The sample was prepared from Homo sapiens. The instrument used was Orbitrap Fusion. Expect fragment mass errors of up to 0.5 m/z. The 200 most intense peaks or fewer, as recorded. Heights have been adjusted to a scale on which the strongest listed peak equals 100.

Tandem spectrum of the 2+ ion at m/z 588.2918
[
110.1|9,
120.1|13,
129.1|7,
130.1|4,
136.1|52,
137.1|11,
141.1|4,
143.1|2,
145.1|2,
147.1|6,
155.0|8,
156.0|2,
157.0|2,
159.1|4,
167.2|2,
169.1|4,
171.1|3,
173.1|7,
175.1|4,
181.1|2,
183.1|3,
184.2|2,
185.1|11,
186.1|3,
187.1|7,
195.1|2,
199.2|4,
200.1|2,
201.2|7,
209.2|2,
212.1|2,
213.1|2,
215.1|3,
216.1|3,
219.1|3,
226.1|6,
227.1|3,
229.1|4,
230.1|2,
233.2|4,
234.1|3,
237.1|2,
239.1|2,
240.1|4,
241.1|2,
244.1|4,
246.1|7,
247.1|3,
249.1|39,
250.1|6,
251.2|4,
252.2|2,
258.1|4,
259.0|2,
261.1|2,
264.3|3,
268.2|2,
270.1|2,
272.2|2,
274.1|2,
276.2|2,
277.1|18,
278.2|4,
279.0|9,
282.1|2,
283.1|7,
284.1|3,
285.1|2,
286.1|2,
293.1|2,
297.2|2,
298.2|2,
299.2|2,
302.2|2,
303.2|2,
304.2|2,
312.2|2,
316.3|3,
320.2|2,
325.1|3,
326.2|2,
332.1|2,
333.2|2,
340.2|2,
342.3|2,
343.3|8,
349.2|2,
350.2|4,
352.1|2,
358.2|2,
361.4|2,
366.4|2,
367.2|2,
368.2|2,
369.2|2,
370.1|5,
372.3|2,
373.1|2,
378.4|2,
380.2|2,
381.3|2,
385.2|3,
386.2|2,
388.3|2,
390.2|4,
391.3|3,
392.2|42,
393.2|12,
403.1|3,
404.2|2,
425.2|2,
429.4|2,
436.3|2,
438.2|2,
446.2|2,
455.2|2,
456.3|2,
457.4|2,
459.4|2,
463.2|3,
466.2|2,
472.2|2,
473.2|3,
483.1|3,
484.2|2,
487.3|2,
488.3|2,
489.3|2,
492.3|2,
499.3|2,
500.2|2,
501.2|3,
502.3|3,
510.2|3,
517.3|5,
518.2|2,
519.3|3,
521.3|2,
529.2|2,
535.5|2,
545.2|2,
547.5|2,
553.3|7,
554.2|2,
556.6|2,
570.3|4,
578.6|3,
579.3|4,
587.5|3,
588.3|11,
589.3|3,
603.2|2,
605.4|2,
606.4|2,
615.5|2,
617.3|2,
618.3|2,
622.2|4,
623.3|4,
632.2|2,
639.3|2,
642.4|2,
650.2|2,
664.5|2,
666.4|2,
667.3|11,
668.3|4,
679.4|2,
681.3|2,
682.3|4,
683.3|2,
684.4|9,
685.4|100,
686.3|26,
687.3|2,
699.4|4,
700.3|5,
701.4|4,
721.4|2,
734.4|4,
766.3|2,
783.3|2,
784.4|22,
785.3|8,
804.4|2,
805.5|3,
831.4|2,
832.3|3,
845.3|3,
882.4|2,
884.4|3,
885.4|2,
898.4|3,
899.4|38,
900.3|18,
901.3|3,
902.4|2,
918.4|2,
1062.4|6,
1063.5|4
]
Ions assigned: 185.1 -> y1 +R(+10), 403.1 -> y3 +SM, 517.3 -> y4 +N, 685.4 -> y6 +PA, 343.3 -> y6++, 784.4 -> y7 +V, 899.4 -> y8 +D, 277.1 -> b2 +LY, 392.2 -> b3 +D, 385.2 -> y3-H2O, 500.2 -> y4-NH3, 667.3 -> y6-H2O, 473.2 -> b4-H2O, 249.1 -> a2, 463.2 -> a4, 136.1 -> imm Y, 393.2 -> b3 isotope, 686.3 -> y6 isotope, 785.3 -> y7 isotope, 900.3 -> y8 isotope
First choice: LYDVPANSMR(+10) 0.99
Elemental formula: C44[13C]6H80N10[15N]4O16S
Calculated monoisotopic mass: 1174.5680 Da
Share of listed intensity explained: 44%
Organism: Homo sapiens
Observed mass: 1174.569 Da
Order taken from the database: L1-Y2, P5-A6, S8-M9